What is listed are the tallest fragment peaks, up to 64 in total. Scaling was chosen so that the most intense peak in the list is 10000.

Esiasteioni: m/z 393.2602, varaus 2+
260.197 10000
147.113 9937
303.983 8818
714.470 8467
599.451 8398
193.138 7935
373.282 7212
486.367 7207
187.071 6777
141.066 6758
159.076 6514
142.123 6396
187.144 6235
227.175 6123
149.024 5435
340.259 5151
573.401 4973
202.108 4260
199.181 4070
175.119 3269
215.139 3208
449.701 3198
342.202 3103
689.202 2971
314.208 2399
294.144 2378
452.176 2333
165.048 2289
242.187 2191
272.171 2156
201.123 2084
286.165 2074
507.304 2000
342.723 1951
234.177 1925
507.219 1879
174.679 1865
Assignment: ADLLLLK, 70%; alternatively ADLIILK, 25%
The sequence fits with Ile and with Leu.
Assigned peaks under the best match:
147.11,y1
159.08,a2
187.07,b2
242.19,y2-H2O
260.20,y2
340.26,internal LLL
342.20,internal DLL
373.28,y3
486.37,y4
599.45,y5
714.47,y6

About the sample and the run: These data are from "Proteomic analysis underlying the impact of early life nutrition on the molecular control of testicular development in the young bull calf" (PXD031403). Sample species: Bos taurus. Experimental condition: material: testes parenchyma. Digest: trypsin. Fragmentation by HCD; spectra measured on Q Exactive.